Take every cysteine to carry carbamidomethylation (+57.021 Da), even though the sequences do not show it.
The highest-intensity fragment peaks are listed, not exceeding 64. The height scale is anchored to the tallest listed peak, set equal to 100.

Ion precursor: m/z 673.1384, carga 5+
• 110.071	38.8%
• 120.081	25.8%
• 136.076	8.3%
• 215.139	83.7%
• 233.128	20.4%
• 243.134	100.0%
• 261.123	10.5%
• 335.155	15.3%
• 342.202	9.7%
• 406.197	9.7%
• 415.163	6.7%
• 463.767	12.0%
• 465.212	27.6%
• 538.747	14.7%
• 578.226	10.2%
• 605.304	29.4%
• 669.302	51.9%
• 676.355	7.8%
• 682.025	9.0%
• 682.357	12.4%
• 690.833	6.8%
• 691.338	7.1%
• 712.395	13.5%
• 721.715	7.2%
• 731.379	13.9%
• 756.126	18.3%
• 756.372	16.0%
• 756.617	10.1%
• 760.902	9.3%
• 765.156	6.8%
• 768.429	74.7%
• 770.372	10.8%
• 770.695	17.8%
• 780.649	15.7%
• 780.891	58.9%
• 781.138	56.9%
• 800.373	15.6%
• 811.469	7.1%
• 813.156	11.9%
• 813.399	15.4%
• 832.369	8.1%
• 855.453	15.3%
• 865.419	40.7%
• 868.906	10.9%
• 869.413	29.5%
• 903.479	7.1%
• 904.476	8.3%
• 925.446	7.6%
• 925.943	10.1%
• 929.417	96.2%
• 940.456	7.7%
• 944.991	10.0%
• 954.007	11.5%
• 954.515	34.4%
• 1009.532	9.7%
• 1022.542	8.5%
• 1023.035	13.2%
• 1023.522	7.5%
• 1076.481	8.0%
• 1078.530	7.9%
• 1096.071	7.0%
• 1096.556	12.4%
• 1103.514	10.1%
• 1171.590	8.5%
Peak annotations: 669.302 = y5, 335.155 = y5^2+, 832.369 = y6 +Y, 929.417 = y7 +P, 465.212 = y7^2+, 1076.481 = y8 +F, 538.747 = y8^2+, 800.373 = y12^2+, 868.906 = y13^2+ +H, 925.446 = y14^2+ +L, 243.134 = b2 +LE, 342.202 = b3 +V, 855.453 = b7, 954.515 = b8 +V, 605.304 = y5-CH4SO, 865.419 = y7-CH4SO, 215.139 = a2, 233.128 = internal-PY-CO, 261.123 = internal-PY, 110.071 = imm(H), 120.081 = imm(F), 136.076 = imm(Y), 925.943 = y14^2+ 13C
Peptide candidates: {"LEVIERDVVSGSEVLHWVTHFPYPM(ox)YSR": 0.90}
Formula: C154H229N39O44S | Theoretical neutral mass: 3360.6601 Da | Precursor error: -1.3 ppm | Bonds covered: 11 of 27 | Protein match: StAR-related lipid transfer protein 7, mitochondrial (STARD7, Q9NQZ5) | Position in protein: 199-226 | Species: Homo sapiens | Precursor neutral mass: 3360.656 Da

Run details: In terms of species, the sample is from Homo sapiens. Enzymatic digestion was performed using trypsin. Method used for fragmentation: HCD.